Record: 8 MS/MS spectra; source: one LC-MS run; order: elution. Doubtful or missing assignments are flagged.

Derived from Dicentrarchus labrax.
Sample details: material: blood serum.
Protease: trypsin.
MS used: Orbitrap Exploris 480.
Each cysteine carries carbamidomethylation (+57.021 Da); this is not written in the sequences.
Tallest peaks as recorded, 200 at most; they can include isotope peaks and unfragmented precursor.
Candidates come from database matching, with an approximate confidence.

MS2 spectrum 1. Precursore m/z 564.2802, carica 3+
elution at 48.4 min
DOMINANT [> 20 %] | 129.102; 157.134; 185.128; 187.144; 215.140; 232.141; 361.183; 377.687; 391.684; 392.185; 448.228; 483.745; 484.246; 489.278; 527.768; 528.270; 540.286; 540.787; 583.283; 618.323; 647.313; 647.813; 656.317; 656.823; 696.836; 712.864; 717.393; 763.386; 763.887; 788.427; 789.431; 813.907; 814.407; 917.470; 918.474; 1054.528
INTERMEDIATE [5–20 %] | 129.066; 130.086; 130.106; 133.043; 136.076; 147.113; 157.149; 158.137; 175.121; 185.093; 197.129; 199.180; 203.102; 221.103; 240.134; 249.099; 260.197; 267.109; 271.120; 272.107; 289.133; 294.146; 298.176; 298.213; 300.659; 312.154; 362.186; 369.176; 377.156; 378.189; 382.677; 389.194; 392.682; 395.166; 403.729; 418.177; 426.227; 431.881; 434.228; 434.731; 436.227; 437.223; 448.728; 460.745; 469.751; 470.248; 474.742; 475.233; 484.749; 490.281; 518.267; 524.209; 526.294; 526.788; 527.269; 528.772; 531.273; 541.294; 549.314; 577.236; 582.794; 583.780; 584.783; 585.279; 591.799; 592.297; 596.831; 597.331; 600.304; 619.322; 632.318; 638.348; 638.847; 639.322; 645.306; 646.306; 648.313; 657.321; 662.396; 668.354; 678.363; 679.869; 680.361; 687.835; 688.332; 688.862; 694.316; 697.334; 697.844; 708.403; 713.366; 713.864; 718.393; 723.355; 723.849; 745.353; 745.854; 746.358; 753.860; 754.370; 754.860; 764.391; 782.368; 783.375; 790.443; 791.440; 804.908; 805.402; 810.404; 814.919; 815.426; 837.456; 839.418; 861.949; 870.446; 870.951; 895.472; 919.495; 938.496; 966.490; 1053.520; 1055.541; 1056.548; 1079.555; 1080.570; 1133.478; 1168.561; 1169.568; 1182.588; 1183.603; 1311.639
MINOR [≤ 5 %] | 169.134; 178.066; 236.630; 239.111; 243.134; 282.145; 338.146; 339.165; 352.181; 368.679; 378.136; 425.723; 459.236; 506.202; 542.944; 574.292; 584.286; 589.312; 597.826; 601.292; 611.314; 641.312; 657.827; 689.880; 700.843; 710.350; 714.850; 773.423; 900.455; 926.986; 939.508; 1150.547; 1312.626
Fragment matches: 147.113: y(1)+, 260.197: y(2)+, 708.403: y(5)+, 837.456: y(6)+, 938.496: y(7)+, 469.751: y(7)++, 1053.520: y(8)+, 527.269: y(8)++, 1150.547: y(9)+, 632.318: y(10)++, 753.860: y(12)++, 810.404: y(13)++, 185.128: b(2)+, 129.102: y(1)-H2O+, 130.086: y(1)-NH3+, 460.745: y(7)-H2O++, 687.835: y(11)-NH3++, 745.353: y(12)-NH3++, 282.145: b(3)-H2O+, 157.134: a(2)+, 136.076: imm Y, 130.106: y(1)-H2O+ 13C, 158.137: a(2)+ 13C, 688.332: y(11)-NH3++ 13C, 745.854: y(12)-NH3++ 13C, 746.358: y(12)-NH3++ 13C2, 939.508: y(7)+ 13C
Candidates, best first:
- ALDQLD[Dehydrated]DTEYRELK (prob. 0.45)
- ALD[Dehydrated]QLDDTEYRELK (prob. 0.25)
- another sequence or form (prob. 0.30)
These differ only in where the modification sits.

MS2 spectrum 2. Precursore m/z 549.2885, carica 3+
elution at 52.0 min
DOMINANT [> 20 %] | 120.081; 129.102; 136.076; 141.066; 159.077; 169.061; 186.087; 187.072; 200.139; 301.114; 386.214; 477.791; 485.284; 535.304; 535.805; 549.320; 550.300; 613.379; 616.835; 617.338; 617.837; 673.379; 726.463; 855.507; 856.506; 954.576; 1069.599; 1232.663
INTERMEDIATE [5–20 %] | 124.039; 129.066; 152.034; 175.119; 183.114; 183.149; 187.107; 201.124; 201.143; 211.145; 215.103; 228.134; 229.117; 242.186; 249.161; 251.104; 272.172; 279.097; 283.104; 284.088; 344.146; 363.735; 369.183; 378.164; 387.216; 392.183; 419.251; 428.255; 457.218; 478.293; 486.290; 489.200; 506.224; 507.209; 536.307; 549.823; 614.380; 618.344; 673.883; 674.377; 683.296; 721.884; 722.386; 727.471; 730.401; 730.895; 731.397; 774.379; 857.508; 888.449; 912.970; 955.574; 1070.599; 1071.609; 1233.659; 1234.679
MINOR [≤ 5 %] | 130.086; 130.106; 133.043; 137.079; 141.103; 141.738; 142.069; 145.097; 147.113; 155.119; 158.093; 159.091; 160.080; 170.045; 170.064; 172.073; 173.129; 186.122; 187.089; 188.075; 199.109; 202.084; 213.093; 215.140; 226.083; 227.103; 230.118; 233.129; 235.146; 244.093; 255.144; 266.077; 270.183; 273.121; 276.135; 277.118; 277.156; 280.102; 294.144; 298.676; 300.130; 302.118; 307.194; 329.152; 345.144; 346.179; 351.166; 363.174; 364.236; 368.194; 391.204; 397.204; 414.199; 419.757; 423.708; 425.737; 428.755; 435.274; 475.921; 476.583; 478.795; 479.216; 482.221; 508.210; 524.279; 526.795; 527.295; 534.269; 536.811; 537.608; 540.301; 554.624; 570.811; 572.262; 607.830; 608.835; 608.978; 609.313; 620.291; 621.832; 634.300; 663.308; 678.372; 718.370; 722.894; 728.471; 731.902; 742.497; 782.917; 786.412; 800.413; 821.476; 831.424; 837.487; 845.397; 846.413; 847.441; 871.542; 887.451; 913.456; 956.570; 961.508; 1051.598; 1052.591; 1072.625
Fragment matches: 175.119: y(1)+, 272.172: y(2)+, 386.214: y(3)+, 485.284: y(4)+, 613.379: y(5)+, 307.194: y(5)++, 726.463: y(6)+, 363.735: y(6)++, 855.507: y(7)+, 428.255: y(7)++, 954.576: y(8)+, 477.791: y(8)++, 1069.599: y(9)+, 535.304: y(9)++, 1232.663: y(10)+, 616.835: y(10)++, 673.379: y(11)++, 730.895: y(12)++, 186.087: b(2)+, 301.114: b(3)+, 414.199: b(4)+, 255.144: y(2)-NH3+, 298.676: y(5)-NH3++, 837.487: y(7)-H2O+, 419.251: y(7)-H2O++, 1051.598: y(9)-H2O+, 526.795: y(9)-NH3++, 607.830: y(10)-H2O++, 721.884: y(12)-H2O++, 786.412: y(13)-NH3++, 169.061: b(2)-NH3+, 283.104: b(3)-H2O+, 284.088: b(3)-NH3+, 158.093: a(2)+, 273.121: a(3)+, 187.107: internal DV-CO, 201.124: internal N[Deamidated]I-CO, 215.103: internal DV, 229.117: internal N[Deamidated]I, 242.186: internal LK, 244.093: internal QN[Deamidated], 249.161: internal IY-CO, 251.104: internal YD-CO, 277.156: internal IY, 279.097: internal YD, 344.146: internal DVE, 378.164: internal YDV, 392.183: internal N[Deamidated]IY, 507.209: internal N[Deamidated]IYD, 136.076: imm Y, 137.079: imm Y 13C, 170.064: b(2)-NH3+ 13C, 187.089: b(2)+ 13C, 230.118: internal N[Deamidated]I 13C, 280.102: internal YD 13C, 302.118: b(3)+ 13C, 364.236: y(6)++ 13C, 387.216: y(3)+ 13C, 419.757: y(7)-H2O++ 13C, 428.755: y(7)++ 13C, 478.293: y(8)++ 13C, 478.795: y(8)++ 13C2, 486.290: y(4)+ 13C, 508.210: internal N[Deamidated]IYD 13C, 527.295: y(9)-NH3++ 13C, 535.805: y(9)++ 13C, 536.307: y(9)++ 13C2, 536.811: y(9)++ 13C3, 614.380: y(5)+ 13C, 617.338: y(10)++ 13C, 617.837: y(10)++ 13C2, 618.344: y(10)++ 13C3, 673.883: y(11)++ 13C, 722.386: y(12)-H2O++ 13C, 722.894: y(12)-H2O++ 13C2, 727.471: y(6)+ 13C, 728.471: y(6)+ 13C2, 731.397: y(12)++ 13C, 731.902: y(12)++ 13C2, 856.506: y(7)+ 13C, 857.508: y(7)+ 13C2, 955.574: y(8)+ 13C, 956.570: y(8)+ 13C2, 1070.599: y(9)+ 13C, 1071.609: y(9)+ 13C2, 1233.659: y(10)+ 13C
Candidates, best first:
- GQN[Deamidated]IYDVELKVNPR (prob. 0.75)
- GQ[Deamidated]NIYDVELKVNPR (prob. 0.25)
These differ only in where the modification sits.

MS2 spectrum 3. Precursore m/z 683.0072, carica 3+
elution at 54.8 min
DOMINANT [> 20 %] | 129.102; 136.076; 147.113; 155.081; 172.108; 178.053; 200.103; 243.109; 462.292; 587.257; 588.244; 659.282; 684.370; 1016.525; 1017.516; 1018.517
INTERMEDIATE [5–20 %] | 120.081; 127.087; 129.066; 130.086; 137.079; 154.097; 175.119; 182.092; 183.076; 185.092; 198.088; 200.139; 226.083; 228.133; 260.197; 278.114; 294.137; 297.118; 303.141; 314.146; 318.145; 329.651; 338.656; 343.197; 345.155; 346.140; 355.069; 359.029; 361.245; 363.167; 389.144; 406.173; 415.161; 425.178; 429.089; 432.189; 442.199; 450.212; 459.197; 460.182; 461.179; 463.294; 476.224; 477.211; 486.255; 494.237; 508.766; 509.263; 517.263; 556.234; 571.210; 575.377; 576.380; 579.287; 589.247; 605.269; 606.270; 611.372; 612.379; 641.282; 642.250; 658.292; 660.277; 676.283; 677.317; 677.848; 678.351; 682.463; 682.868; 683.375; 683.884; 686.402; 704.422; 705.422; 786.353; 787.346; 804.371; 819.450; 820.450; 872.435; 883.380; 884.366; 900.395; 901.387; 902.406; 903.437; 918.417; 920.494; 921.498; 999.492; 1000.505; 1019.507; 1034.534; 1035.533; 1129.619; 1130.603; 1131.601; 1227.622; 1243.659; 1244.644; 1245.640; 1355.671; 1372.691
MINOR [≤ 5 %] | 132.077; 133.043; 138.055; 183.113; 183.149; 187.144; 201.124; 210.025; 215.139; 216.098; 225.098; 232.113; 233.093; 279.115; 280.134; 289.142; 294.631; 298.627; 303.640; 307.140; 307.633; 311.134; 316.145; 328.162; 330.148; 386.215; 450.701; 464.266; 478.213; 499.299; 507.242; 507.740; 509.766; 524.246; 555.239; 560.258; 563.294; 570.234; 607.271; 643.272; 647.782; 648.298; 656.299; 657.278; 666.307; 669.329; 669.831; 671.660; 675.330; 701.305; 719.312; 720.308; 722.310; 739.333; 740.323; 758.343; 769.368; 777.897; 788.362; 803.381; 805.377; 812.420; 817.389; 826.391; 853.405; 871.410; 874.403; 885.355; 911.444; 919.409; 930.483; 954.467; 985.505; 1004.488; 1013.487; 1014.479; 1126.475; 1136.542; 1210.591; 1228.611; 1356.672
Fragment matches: no ion series assigned
Candidates, best first: unassigned

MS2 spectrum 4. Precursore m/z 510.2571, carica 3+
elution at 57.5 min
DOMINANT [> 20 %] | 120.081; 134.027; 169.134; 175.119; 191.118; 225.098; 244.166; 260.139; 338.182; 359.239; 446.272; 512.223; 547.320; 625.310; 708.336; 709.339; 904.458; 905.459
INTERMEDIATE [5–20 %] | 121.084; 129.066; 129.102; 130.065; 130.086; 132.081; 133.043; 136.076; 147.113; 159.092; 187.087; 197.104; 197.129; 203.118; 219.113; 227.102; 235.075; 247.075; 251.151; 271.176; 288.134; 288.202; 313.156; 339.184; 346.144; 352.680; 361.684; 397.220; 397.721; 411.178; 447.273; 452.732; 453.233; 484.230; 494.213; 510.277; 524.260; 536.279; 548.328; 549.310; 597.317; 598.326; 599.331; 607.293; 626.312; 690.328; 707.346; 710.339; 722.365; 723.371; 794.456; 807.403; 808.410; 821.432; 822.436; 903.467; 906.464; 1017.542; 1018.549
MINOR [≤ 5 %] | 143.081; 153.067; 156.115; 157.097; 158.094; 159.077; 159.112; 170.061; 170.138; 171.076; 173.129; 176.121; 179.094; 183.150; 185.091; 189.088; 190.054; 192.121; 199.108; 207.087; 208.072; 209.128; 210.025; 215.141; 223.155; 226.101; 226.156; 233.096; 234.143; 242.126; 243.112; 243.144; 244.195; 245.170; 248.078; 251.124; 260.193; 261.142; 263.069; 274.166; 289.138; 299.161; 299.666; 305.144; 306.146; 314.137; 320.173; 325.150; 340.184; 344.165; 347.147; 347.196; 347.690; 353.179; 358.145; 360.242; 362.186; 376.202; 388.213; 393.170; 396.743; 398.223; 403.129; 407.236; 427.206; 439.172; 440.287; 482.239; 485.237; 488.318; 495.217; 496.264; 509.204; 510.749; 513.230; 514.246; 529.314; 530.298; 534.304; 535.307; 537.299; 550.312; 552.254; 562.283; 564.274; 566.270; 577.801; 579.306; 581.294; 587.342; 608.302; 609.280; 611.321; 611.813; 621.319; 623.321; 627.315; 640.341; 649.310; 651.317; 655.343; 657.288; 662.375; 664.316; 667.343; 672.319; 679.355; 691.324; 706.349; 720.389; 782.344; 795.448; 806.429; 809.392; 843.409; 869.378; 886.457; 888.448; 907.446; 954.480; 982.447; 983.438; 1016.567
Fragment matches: no ion series assigned
Candidates, best first: unassigned

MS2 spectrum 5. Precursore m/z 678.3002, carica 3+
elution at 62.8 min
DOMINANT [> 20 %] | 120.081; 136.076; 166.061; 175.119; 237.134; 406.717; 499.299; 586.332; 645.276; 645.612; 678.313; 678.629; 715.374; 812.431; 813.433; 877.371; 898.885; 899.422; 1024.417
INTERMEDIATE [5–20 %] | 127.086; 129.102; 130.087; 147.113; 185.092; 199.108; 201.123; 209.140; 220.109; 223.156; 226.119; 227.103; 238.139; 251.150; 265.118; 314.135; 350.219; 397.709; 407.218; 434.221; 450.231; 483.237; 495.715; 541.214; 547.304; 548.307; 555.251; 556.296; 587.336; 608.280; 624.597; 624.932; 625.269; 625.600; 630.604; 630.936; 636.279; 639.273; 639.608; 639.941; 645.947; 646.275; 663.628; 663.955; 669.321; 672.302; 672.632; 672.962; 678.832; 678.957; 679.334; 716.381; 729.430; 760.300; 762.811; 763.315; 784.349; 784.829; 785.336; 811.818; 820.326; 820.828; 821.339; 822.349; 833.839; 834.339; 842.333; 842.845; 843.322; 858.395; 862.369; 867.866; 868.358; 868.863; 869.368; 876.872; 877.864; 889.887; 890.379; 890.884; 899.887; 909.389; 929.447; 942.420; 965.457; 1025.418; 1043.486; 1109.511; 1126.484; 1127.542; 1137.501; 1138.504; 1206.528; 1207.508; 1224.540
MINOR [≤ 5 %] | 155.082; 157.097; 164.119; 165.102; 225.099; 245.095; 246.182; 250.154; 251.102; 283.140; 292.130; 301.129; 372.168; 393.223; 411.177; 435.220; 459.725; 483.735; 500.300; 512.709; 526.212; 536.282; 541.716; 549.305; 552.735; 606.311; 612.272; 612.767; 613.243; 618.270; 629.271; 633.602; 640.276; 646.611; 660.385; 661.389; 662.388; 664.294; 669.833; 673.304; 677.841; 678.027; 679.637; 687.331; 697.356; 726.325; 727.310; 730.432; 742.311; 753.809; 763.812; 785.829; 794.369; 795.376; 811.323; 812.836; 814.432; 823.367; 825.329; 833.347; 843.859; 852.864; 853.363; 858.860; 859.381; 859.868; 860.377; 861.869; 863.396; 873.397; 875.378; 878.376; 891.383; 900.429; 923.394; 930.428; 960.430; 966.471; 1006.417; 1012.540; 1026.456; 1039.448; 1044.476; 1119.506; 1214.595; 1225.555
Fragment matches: 175.119: y(1)+, 393.223: y(3)+, 687.331: y(5)+, 858.395: y(7)+, 784.829: y(14)++, 898.885: y(16)++, 645.276: y(17)+++, 237.134: b(2)+, 350.219: b(3)+, 536.282: b(5)+, 495.715: b(9)++, 552.735: b(10)++, 784.349: y(6)-NH3+, 1026.456: y(9)-NH3+, 889.887: y(16)-H2O++, 890.379: y(16)-NH3++, 209.140: a(2)+, 672.302: prec-H2O+++, 672.632: prec-NH3+++, 120.081: imm F, 136.076: imm Y, 238.139: b(2)+ 13C, 645.612: y(17)+++ 13C, 645.947: y(17)+++ 13C2, 672.962: prec-NH3+++ 13C, 785.336: y(14)++ 13C, 890.884: y(16)-NH3++ 13C, 891.383: y(16)-NH3++ 13C2
Candidates, best first:
- VHLDAITSDNAGNMYAFR, carrying a calcium ion in place of two protons (+37.947 Da) at an undetermined site (prob. 0.40)
- another sequence or form (prob. 0.60)

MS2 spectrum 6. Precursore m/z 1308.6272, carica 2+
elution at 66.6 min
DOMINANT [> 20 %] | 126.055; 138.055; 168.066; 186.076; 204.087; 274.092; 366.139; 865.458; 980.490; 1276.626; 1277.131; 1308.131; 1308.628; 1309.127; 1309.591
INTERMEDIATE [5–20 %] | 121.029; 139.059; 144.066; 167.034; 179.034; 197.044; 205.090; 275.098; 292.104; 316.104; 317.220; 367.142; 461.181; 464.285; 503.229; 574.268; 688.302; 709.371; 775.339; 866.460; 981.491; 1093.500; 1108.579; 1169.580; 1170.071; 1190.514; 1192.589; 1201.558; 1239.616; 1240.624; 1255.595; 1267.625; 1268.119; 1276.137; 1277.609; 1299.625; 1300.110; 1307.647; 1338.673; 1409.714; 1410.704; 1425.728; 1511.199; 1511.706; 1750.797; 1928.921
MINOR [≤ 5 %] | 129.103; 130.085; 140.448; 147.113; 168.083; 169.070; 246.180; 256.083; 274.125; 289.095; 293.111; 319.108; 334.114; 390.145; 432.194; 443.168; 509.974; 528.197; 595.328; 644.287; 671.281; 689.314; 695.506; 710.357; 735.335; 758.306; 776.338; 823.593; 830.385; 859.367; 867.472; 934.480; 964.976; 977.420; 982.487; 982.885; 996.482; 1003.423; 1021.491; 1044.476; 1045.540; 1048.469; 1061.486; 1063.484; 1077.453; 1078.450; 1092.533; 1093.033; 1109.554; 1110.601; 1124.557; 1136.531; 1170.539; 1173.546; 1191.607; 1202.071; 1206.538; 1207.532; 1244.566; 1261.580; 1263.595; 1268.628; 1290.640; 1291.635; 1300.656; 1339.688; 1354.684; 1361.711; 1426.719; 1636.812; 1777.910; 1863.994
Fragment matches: 147.113: y(1)+, 246.180: y(2)+, 317.220: y(3)+, 464.285: y(4)+, 595.328: y(5)+, 709.371: y(6)+, 865.458: y(8)+, 980.490: y(9)+, 1108.579: y(10)+, 1255.595: y(11)+, 1354.684: y(12)+, 1425.728: y(13)+, 1021.491: y(19)++, 1092.533: y(21)++, 432.194: b(4)+, 503.229: b(5)+, 574.268: b(6)+, 688.302: b(7)+, 775.339: b(8)+, 1077.453: b(11)+, 1190.514: b(12)+, 1261.580: b(13)+, 1750.797: b(17)+, 129.103: y(1)-H2O+, 130.085: y(1)-NH3+, 671.281: b(7)-NH3+, 758.306: b(8)-NH3+, 1276.137: prec-CH4SO++, 1299.625: prec-NH3++, 1308.131: prec++, 289.095: internal GCA, 319.108: internal TGC, 390.145: internal TGCA, 776.338: b(8)+ 13C, 866.460: y(8)+ 13C, 981.491: y(9)+ 13C, 982.487: y(9)+ 13C2, 1078.450: b(11)+ 13C, 1093.033: y(21)++ 13C, 1308.628: prec++ 13C, 1309.127: prec++ 13C2, 1426.719: y(13)+ 13C
Candidates, best first:
- ITGCAANSGMNIAVM[Oxidation]KN[Deamidated]GVNMFAVK at M+1 (prob. 0.90)
Chemical formula: C109H183N31O35S4
Calculated monoisotopic mass: 2614.2376 Da

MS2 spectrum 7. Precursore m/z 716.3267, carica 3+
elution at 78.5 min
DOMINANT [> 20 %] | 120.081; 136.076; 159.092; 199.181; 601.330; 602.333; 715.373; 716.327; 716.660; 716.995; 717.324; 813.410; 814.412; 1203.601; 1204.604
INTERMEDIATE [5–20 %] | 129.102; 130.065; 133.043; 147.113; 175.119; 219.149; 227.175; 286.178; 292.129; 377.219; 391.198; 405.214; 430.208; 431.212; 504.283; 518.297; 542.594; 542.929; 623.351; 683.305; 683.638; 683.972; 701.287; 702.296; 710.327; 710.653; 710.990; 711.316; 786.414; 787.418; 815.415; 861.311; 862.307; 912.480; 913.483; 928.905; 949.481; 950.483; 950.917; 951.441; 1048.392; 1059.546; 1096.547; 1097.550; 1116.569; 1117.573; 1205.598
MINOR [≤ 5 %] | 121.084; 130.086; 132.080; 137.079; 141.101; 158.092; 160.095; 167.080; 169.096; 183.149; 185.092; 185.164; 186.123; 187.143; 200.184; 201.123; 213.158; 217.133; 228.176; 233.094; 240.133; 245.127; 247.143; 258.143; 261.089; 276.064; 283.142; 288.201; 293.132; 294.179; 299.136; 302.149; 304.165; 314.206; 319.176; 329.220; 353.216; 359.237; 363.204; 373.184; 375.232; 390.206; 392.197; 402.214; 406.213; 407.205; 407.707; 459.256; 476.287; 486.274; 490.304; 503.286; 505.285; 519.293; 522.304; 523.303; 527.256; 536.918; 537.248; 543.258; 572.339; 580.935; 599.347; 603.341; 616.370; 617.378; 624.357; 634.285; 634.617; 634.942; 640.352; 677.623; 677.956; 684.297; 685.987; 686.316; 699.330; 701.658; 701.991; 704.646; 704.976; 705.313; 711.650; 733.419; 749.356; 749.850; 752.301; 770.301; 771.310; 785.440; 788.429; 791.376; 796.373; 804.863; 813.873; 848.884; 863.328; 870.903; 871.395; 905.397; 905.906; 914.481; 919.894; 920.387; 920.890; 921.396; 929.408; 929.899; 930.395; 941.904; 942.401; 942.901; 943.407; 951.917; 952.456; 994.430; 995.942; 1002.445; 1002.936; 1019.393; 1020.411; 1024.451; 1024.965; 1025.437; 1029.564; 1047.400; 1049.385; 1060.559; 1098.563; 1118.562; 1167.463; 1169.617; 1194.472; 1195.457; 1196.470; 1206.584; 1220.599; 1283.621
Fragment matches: no ion series assigned
Candidates, best first: not identified

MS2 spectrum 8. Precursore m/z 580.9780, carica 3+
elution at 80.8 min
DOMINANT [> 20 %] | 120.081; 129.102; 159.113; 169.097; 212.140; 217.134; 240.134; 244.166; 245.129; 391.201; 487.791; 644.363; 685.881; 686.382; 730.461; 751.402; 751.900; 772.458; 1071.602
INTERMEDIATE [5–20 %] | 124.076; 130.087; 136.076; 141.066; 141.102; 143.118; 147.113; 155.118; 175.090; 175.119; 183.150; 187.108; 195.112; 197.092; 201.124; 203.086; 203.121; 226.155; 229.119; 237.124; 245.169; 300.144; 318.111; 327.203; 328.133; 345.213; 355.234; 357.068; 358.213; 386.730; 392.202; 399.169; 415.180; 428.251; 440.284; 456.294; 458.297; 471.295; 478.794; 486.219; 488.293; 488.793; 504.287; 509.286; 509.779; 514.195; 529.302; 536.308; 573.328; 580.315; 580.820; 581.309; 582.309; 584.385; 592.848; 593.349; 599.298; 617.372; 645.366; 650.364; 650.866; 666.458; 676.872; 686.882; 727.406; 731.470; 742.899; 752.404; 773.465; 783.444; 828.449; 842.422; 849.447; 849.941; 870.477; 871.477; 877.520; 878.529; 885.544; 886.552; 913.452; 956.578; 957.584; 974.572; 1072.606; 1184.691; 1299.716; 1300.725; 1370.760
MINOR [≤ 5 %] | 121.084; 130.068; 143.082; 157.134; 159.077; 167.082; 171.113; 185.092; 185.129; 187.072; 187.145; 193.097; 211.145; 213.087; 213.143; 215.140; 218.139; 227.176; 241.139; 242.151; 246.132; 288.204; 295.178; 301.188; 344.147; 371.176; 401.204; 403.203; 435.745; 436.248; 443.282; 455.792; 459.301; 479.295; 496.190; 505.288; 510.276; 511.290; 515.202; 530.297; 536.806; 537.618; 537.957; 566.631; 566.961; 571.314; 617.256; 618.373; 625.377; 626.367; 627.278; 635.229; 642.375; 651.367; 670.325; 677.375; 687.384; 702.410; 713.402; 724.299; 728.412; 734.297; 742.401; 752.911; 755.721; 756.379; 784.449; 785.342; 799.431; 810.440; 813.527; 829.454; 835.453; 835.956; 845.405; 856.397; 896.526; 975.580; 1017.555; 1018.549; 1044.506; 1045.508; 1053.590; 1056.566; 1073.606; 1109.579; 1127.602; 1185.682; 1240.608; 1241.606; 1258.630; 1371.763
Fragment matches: 147.113: y(1)+, 244.166: y(2)+, 345.213: y(3)+, 458.297: y(4)+, 573.328: y(5)+, 644.363: y(6)+, 772.458: y(7)+, 386.730: y(7)++, 885.544: y(8)+, 956.578: y(9)+, 478.794: y(9)++, 1071.602: y(10)+, 536.308: y(10)++, 1184.691: y(11)+, 592.848: y(11)++, 1299.716: y(12)+, 650.364: y(12)++, 1370.760: y(13)+, 685.881: y(13)++, 751.402: y(14)++, 835.453: y(16)++, 141.066: b(2)+, 240.134: b(3)+, 371.176: b(4)+, 670.325: b(7)+, 129.102: y(1)-H2O+, 130.087: y(1)-NH3+, 226.155: y(2)-H2O+, 327.203: y(3)-H2O+, 440.284: y(4)-H2O+, 1053.590: y(10)-H2O+, 676.872: y(13)-H2O++, 742.401: y(14)-H2O++, 212.140: a(3)+, 141.102: internal S[Dehydrated]V-CO, 157.134: internal AL-CO, 159.077: internal AD-CO, 169.097: internal S[Dehydrated]V, 175.090: internal MA-CO, 185.129: internal AL, 187.072: internal AD, 187.145: internal IT-CO, 201.124: internal DI-CO, 203.086: internal MA, 215.140: internal IT, 229.119: internal DI, 318.111: internal MAD, 344.147: internal DID, 401.204: internal ADIT, 415.180: internal ADID, 428.251: internal DALK, 213.143: a(3)+ 13C, 241.139: b(3)+ 13C, 245.169: y(2)+ 13C, 459.301: y(4)+ 13C, 479.295: y(9)++ 13C, 536.806: y(10)++ 13C, 593.349: y(11)++ 13C, 645.366: y(6)+ 13C, 650.866: y(12)++ 13C, 651.367: y(12)++ 13C2, 677.375: y(13)-H2O++ 13C, 686.382: y(13)++ 13C, 686.882: y(13)++ 13C2, 687.384: y(13)++ 13C3, 742.899: y(14)-H2O++ 13C, 751.900: y(14)++ 13C, 752.404: y(14)++ 13C2, 752.911: y(14)++ 13C3, 773.465: y(7)+ 13C, 835.956: y(16)++ 13C, 886.552: y(8)+ 13C, 957.584: y(9)+ 13C, 1072.606: y(10)+ 13C, 1073.606: y(10)+ 13C2, 1300.725: y(12)+ 13C, 1371.763: y(13)+ 13C
Candidates, best first:
- AS[Dehydrated]VMADIDALKADITPK (prob. 0.85)
- another sequence or form (prob. 0.15)
Chemical formula: C76H129N19O25S
Calculated monoisotopic mass: 1739.9128 Da
Precursor mass error: -0.3 ppm